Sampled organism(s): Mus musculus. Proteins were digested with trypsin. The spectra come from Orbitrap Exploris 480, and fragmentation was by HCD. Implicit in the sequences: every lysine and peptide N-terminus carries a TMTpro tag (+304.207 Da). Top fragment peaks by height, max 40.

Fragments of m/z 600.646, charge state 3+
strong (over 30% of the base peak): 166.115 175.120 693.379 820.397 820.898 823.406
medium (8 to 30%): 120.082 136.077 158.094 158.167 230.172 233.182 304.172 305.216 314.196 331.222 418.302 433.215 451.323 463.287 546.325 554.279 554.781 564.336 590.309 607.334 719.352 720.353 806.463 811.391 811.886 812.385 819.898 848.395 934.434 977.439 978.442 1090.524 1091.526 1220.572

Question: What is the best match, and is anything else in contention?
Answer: GTTELEEEFERR, very strong

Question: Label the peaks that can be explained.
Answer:
ion	m/z
y1	175.120
y2	331.222
y2++	166.115
y4	607.334
y4++	304.172
y6++	433.215
y8++	554.279
b2	463.287
b3	564.336
b4	693.379
b5	806.463
y1-NH3	158.094
y2-NH3	314.196
y4-NH3	590.309
y5-NH3	719.352
y6-NH3	848.395
y7-NH3	977.439
y8-NH3	1090.524
b3-H2O	546.325
imm(F)	120.082
intact tag	305.216
y8++ M+1	554.781
y7-NH3 M+1	978.442
y8-NH3 M+1	1091.526